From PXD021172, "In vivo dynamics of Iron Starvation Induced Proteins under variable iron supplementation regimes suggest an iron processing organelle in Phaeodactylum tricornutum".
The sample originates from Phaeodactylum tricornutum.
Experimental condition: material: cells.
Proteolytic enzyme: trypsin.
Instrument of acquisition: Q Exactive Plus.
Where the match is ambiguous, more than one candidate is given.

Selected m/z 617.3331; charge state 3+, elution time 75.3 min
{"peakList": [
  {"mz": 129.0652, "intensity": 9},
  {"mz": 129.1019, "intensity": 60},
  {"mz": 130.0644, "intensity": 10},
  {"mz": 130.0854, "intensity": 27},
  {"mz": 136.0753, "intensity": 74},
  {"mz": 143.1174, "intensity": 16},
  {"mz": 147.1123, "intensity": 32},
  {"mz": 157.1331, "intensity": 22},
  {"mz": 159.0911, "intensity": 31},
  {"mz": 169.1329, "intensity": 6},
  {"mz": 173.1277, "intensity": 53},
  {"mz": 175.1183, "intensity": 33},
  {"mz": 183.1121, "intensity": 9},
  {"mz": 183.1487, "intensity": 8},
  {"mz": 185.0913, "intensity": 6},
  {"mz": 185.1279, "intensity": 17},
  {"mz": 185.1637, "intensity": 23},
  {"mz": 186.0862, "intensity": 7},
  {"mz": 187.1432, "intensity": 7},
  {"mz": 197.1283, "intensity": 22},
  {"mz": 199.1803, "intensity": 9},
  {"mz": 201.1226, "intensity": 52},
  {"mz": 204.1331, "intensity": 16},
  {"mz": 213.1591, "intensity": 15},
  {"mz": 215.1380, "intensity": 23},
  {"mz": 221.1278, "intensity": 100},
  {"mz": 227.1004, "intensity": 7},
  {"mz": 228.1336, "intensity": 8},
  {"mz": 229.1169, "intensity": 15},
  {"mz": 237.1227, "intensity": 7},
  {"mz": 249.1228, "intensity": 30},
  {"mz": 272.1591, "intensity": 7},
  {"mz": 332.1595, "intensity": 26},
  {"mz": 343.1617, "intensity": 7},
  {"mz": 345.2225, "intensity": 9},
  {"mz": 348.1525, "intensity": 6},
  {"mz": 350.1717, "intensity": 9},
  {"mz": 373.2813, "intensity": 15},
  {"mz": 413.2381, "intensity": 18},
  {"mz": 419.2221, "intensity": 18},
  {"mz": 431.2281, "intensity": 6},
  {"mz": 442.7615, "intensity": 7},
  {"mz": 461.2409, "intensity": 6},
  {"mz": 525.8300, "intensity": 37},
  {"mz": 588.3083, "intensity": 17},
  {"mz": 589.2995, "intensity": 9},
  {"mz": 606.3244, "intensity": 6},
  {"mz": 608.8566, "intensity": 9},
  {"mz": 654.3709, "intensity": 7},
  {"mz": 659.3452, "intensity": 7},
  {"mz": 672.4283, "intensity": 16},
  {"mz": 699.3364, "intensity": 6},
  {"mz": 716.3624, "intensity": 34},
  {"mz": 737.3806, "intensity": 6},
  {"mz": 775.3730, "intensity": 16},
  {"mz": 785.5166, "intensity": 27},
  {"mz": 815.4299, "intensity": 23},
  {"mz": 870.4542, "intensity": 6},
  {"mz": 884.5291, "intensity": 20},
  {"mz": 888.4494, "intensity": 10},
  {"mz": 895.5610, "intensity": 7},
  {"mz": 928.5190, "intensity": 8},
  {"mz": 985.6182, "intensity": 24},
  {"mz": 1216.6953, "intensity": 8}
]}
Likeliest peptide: ISM[Oxidation]LAVAGYLVQENGIR
Confidence in the match: 0.99
Modified residues: oxidation on M3
Molecular formula: C81H136N22O25S
Calculated mass: 1848.9768 Da
Precursor error: +0.4 ppm
Bonds covered: 8 of 16
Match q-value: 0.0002
Observed mass: 1848.977 Da
Order taken from the database: I1-S2, M3-L4, A5-Y9, E13-N14, G15-I16
Identified fragments:
imm Y 136.0753
a2 173.1277
y1 175.1183
b2-H2O 183.1121
b2 201.1226
VAG internal 228.1336
M[Oxidation]LA internal 332.1595
y3 345.2225
y6-NH3^2 350.1717
M[Oxidation]LAV internal 431.2281
b4 461.2409
y5 588.3083
y6-NH3 699.3364
y6 716.3624
y7 815.4299
y8 928.5190